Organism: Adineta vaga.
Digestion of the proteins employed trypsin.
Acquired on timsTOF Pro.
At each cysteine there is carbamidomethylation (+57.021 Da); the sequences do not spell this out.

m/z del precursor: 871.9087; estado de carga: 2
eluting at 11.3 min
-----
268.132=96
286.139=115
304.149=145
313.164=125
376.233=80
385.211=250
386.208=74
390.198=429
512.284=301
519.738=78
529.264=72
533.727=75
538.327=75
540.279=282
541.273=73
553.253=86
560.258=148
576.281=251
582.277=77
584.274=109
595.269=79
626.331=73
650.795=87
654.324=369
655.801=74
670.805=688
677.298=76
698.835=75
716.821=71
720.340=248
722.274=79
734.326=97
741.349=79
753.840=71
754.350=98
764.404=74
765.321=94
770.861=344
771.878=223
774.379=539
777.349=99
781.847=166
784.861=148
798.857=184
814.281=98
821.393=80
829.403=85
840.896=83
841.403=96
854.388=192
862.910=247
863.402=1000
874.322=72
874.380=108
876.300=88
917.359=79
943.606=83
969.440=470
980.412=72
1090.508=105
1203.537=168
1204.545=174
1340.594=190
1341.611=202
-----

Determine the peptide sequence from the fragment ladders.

Taking the precursor at m/z 871.9087 with its charge of 2+, we get a neutral mass of 1741.803 Da.

y series | from C-terminus | start H2O + H+ (19.018):
y? 390.198: +371.180 = residues not identified by this step
y? 576.281: +186.083 = W
y? 774.379: +198.098 = a gap that could be P + T
y? 1203.537: +429.158 = residues not identified by this step
y? 1340.594: +137.057 = H
MH+ - last y ion: 402.22 = residues not identified by this step

b series, N-terminal residue first, counted from a proton (1.007):
b? 304.149: +303.142 = a gap that could be M(+15.99) + R
b? 540.279: +236.130 = a gap that could be H + V
b? 654.324: +114.045 = N
b? 741.349: +87.025 = S
b? 969.440: +228.091 = a gap that could be M + P, or N + N

Across the two ladders, b 304.149 to the complement of y 1340.594: 99.07 = V

What the steps support is <303.142>VHNS<228.091><198.098>W<371.180>; they leave the rest open.

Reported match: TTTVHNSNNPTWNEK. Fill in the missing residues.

303.142: TTT, 303.143 by calculation
228.091: NN, 228.086 by calculation
198.098: PT, 198.100 by calculation
371.180: NEK, 371.180 by calculation
Peptide mass: 1741.802 Da (calculated).

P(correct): 0.99
Assigned peaks: b_3-H2O = 286.139 | b_3 = 304.149 | b_4-H2O = 385.211 | y_3 = 390.198 | a_5 = 512.284 | b_5 = 540.279 | y_4 = 576.281 | b_11(2+) = 584.274 | b_6 = 654.324 | y_11(2+) = 670.805 | y_12(2+) = 720.340 | b_13(2+) = 734.326 | b_7 = 741.349 | y_13(2+) = 770.861 | y_6 = 774.379 | b_14(2+) = 798.857 | y_14(2+) = 821.393 | prec-H2O(2+) = 862.910 | prec-NH3(2+) = 863.402 | b_9 = 969.440 | y_10 = 1203.537 | y_10 13C = 1204.545 | y_11 = 1340.594